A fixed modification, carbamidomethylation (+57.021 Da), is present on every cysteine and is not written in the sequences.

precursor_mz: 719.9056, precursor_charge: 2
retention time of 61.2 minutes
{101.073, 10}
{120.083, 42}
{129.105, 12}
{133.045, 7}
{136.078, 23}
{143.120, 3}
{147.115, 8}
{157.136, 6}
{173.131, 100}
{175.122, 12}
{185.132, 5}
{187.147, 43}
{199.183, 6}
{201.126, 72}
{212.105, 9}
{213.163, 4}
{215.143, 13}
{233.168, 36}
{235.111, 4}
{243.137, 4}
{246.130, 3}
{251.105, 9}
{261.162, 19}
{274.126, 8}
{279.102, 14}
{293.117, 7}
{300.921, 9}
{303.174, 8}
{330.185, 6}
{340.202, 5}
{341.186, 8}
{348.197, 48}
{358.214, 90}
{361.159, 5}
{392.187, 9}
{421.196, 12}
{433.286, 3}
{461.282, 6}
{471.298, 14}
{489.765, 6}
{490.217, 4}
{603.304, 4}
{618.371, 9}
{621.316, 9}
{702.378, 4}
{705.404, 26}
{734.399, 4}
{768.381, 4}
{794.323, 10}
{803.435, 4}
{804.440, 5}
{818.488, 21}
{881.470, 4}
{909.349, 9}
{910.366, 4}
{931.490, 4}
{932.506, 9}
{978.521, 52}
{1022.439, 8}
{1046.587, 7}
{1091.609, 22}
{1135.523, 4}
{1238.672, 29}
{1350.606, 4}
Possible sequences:
1. TVFICLSFLPNK 99%
PTMs: only the fixed ones
Precursor error: +19.2 ppm
Intensity explained: 68%
Bonds covered: 10 of 11
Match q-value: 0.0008
Cleavage: one end was not made by the enzyme
Order not shown by the fragments: T1-V2
Explained peaks: y1 = 147.115, y2 = 261.162, y3 = 358.214, y4 = 471.298, y5 = 618.371, y6 = 705.404, y7 = 818.488, y8 = 978.521, y8^2 = 489.765, y9 = 1091.609, y10 = 1238.672, b2 = 201.126, b3 = 348.197, b4 = 461.282, b5 = 621.316, b6 = 734.399, y1-18 = 129.105, y3-18 = 340.202, y3-17 = 341.186, b3-18 = 330.185, b5-18 = 603.304, a2 = 173.131, a4 = 433.286, internal-PN = 212.105, internal-SF = 235.111, internal-IC-28 = 246.130, internal-IC = 274.126, internal-CLS = 361.159, internal-FIC = 421.196, imm F = 120.083, imm C(cam) = 133.045

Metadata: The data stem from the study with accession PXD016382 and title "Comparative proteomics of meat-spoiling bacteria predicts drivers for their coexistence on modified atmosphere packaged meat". The proteins had been digested by trypsin. Instrument = Q Exactive HF-X; fragmentation = HCD.